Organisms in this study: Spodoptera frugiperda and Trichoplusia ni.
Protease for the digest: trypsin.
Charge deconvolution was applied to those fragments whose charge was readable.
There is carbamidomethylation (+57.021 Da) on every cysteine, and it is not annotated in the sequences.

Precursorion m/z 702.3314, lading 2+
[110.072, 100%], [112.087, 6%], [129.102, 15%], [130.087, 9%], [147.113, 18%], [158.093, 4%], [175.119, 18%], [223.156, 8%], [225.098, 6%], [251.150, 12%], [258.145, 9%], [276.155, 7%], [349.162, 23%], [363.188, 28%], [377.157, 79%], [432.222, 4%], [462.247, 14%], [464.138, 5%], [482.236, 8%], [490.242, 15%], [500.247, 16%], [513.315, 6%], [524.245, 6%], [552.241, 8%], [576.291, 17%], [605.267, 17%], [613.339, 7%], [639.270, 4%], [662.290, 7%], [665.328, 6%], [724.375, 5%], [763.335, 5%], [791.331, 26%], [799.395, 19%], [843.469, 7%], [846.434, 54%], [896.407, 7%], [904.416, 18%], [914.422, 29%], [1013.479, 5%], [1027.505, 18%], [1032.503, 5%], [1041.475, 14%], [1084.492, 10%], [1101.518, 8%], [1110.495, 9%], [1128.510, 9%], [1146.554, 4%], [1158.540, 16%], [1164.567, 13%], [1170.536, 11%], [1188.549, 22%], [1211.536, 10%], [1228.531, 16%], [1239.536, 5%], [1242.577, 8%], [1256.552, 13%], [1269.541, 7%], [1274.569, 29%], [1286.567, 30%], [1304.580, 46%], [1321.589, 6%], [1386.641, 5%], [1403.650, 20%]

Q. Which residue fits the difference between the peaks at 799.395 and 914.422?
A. The match is aspartate (D): gap 115.027, residue mass 115.027.

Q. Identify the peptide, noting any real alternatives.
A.
  (-17.03)-QQHLDGELHSEK (99%)

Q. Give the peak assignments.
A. 147.113 -> y1 | 276.155 -> y2 | 363.188 -> y3 | 500.247 -> y4 | 799.395 -> y7 | 914.422 -> y8 | 1027.505 -> y9 | 1164.567 -> y10 | 377.157 -> b3 | 490.242 -> b4 | 605.267 -> b5 | 662.290 -> b6 | 791.331 -> b7 | 904.416 -> b8 | 1041.475 -> b9 | 1128.510 -> b10 | 129.102 -> y1-H2O | 130.087 -> y1-NH3 | 258.145 -> y2-H2O | 482.236 -> y4-H2O | 896.407 -> y8-H2O | 1146.554 -> y10-H2O | 1110.495 -> b10-H2O | 1239.536 -> b11-H2O | 349.162 -> a3 | 462.247 -> a4 | 763.335 -> a7 | 1013.479 -> a9 | 1403.650 -> precursor | 223.156 -> int HL-CO | 225.098 -> int HS | 251.150 -> int HL | 110.072 -> immonium H

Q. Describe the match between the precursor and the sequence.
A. Theory gives m/z 702.3311; the error is then +0.4 ppm.

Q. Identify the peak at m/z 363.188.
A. For m/z 363.188, the assignment is y3: the last 3 residues (SEK), charge 1+.